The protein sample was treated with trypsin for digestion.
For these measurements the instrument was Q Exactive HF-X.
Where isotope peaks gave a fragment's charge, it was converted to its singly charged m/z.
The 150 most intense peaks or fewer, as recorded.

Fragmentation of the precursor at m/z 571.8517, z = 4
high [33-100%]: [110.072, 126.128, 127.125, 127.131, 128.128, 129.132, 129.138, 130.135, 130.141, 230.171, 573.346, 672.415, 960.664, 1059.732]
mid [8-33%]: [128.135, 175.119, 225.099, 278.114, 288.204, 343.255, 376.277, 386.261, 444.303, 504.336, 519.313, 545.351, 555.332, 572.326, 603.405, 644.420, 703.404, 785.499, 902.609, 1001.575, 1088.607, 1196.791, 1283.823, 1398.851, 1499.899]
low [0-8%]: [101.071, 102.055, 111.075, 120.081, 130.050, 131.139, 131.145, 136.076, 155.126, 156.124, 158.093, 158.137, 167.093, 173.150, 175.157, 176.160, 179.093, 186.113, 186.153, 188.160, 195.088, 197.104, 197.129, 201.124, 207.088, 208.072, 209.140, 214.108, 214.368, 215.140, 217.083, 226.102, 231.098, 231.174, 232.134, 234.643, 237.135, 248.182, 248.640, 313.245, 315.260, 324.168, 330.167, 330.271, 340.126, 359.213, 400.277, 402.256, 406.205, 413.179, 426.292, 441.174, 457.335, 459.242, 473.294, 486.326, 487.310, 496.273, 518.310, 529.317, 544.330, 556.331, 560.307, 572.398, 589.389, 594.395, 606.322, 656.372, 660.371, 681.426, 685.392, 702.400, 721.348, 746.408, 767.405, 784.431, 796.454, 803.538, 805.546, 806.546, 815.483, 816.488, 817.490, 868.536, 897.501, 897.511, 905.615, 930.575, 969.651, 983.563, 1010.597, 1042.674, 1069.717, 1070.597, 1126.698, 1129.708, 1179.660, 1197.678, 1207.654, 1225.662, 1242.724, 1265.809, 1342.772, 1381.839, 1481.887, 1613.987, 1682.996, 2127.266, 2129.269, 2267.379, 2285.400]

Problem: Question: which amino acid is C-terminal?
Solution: K, lysine.

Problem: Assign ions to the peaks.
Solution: 101.07 imm. Q, 102.06 imm. E, 110.07 imm. H, 111.08 imm. H 13C, 126.13 reporter, 127.13 reporter, 127.13 reporter, 128.13 reporter, 128.14 reporter, 129.13 reporter, 129.14 reporter, 130.14 reporter, 130.14 reporter, 131.14 reporter, 131.15 reporter, 197.10 internal SH-CO, 197.13 internal LT-H2O, 207.09 internal SH-H2O, 209.14 internal HV-CO, 215.14 internal LT, 217.08 internal TD, 225.10 internal SH, 226.10 internal SH 13C, 230.17 cleaved tag, 231.10 internal TE, 231.17 cleaved tag 13C, 237.14 internal HV, 315.26 a1, 324.17 internal SHV, 330.17 internal TEV, 340.13 internal DSH, 343.26 b1, 376.28 y1, 426.29 b2-H2O, 441.17 internal TDSH, 444.30 b2, 457.34 internal VK(tmt), 486.33 y2-H2O, 487.31 y2-NH3, 504.34 y2, 545.35 a3, 555.33 b3-H2O, 556.33 b3-H2O 13C, 594.40 internal HVK(tmt), 603.41 y3, 644.42 a4, 672.42 b4, 681.43 internal SHVK(tmt), 785.50 b5, 868.54 b6-H2O, 960.66 y4, 983.56 b7-H2O, 1001.58 b7, 1059.73 y5, 1070.60 b8-H2O, 1088.61 b8, 1196.79 y6, 1197.68 a9, 1207.65 b9-H2O, 1225.66 b9, 1265.81 y7-H2O, 1283.82 y7, 1398.85 y8, 1481.89 y9-H2O, 1499.90 y9

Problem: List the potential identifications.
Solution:
1. (tmt)-LTEVLTDSHVK(tmt)VQK(tmt) (0.99)